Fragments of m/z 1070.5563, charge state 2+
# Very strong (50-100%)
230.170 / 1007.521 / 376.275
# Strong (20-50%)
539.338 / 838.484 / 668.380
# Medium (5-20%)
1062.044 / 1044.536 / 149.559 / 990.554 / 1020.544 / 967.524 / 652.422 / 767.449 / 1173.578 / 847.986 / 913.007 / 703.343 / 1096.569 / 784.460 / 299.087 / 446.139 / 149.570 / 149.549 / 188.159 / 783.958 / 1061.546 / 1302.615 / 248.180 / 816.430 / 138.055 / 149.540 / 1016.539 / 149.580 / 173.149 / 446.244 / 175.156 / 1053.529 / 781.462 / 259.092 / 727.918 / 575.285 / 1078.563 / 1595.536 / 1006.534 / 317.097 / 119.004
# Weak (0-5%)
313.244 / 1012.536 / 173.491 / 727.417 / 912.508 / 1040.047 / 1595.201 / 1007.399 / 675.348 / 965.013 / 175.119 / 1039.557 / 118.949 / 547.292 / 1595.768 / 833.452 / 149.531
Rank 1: [TMT6plex]-SEEQLK[Succinyl]EEGIEYK[TMT6plex] (confidence 90%)
Modifications: a TMT 6/10/11-plex tag on the N-terminus, succinylation on K6 and a TMT 6/10/11-plex tag on K13
Explained intensity: 50%
Bonds covered: 11 of 12
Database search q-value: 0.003
Measured neutral mass: 2139.098 Da
Ions assigned:
ion	m/z
tag ion	230.170
y1	376.275
b2	446.244
y2	539.338
a3	547.292
b3	575.285
y3	668.380
a4	675.348
b4	703.343
y4	781.462
b5	816.430
y5	838.484
y6	967.524
a6	1016.539
b6	1044.536
p-H2O++	1061.546
p-NH3++	1062.044
y7-H2O	1078.563
y7	1096.569
b7	1173.578
b8	1302.615

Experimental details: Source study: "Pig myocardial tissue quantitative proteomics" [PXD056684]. In terms of species, the sample is from Sus scrofa domesticus. Sample conditions: strain: Large White; material: myocardial tissue. The protein sample was treated with trypsin for digestion. The measurements used Orbitrap Fusion as the mass spectrometer and HCD for fragmentation.